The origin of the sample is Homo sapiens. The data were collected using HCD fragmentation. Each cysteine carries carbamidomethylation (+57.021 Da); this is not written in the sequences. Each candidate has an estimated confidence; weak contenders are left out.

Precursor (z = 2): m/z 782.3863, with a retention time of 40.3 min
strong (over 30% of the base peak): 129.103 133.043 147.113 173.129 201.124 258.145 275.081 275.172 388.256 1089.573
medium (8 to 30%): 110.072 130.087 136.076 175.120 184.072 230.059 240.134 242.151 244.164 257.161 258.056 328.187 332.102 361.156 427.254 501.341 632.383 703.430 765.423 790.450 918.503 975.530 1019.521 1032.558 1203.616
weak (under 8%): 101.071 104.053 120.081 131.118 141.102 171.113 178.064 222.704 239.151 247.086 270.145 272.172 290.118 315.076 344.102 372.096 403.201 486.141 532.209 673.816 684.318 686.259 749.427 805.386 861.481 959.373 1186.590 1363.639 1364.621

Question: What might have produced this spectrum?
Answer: SICNGGGGASAMLIQK (very strong, 99%)

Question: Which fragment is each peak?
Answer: 173.129 -> a2, 133.043 -> immonium C(cam), 258.145 -> y2-NH3, 1089.573 -> y12, 129.103 -> y1-H2O, 388.256 -> y3, 201.124 -> b2, 275.172 -> y2, 147.113 -> y1, 275.081 -> int. CN, 501.341 -> y4, 257.161 -> y2-H2O, 790.450 -> y7, 1032.558 -> y11, 918.503 -> y9, 975.530 -> y10, 1203.616 -> y13, 361.156 -> b3, 242.151 -> int. IQ, 632.383 -> y5, 130.087 -> y1-NH3, 332.102 -> int. CNG, 1363.639 -> y14, 101.071 -> immonium Q, 403.201 -> int. SAML, 861.481 -> y8, 686.259 -> b8-NH3, 673.816 -> y14-NH3²⁺, 290.118 -> int. SAM, 1186.590 -> y13-NH3, 247.086 -> int. CN-CO, 104.053 -> immonium M